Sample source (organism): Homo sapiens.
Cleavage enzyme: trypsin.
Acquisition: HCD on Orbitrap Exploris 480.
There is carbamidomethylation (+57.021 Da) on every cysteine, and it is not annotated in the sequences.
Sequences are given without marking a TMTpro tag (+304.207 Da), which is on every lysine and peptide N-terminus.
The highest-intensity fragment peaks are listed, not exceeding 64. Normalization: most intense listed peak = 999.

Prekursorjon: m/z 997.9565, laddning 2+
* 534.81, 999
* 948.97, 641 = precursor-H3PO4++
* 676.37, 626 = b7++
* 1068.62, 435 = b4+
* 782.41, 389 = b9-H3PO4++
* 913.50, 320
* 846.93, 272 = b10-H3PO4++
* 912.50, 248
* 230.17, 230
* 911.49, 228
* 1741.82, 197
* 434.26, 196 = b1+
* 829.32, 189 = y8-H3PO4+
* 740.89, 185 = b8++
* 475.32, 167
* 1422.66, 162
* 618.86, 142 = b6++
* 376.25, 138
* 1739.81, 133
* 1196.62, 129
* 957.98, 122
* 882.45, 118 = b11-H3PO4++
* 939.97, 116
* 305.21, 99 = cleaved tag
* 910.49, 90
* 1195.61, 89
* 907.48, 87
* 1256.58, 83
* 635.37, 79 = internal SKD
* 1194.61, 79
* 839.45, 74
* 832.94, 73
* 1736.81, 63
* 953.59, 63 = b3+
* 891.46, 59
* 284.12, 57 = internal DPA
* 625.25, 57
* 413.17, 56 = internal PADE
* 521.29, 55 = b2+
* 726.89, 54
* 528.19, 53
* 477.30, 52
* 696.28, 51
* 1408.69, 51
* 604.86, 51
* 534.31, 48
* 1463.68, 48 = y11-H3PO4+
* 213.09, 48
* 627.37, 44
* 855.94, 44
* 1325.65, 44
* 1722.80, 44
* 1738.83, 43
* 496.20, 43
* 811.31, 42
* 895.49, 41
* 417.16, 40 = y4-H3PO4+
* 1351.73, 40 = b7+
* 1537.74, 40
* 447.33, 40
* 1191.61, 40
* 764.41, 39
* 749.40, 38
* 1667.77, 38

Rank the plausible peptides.
ESKDPADET(ph)EAD (confidence 99%)

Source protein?
Stathmin (STMN1, P16949), residues 138 to 149.

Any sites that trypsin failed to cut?
Total missed: 1 (after K3).

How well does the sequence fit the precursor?
Theoretical m/z 997.9580; mass error -1.5 ppm.